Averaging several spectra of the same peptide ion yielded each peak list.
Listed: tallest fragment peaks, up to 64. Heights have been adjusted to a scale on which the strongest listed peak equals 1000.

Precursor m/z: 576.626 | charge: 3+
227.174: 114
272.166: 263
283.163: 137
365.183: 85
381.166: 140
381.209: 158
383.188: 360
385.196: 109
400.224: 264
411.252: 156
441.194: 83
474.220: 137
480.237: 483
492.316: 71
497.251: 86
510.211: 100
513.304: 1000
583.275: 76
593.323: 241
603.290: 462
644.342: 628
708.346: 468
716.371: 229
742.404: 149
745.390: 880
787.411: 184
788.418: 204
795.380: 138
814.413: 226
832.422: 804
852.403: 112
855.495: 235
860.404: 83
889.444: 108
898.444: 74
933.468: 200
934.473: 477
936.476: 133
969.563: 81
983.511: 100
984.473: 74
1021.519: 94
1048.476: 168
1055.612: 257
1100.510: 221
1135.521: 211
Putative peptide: PAVDPLDSTSTMLQPR (prob. 99%)
Modifications: none | Chemical formula: C73H122N20O26S | Calculated mass: 1726.8560 Da | Share of listed intensity explained: 57% | Bonds covered: 11 of 15 | Protein match: ATP synthase subunit beta, chloroplastic (atpB, P00827) | Residues: 363-378
Peak annotations: 272.166 y2+; 365.183 b4-H2O+; 383.188 b4+; 400.224 y3+; 441.194 int(DPLD); 480.237 b5+; 513.304 y4+; 593.323 b6+; 644.342 y5+; 708.346 b7+; 745.390 y6+; 795.380 b8+; 814.413 y7-H2O+; 832.422 y7+; 933.468 y8+; 1135.521 y10+

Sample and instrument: Sample: Zea mays. Fragmentation used: CID.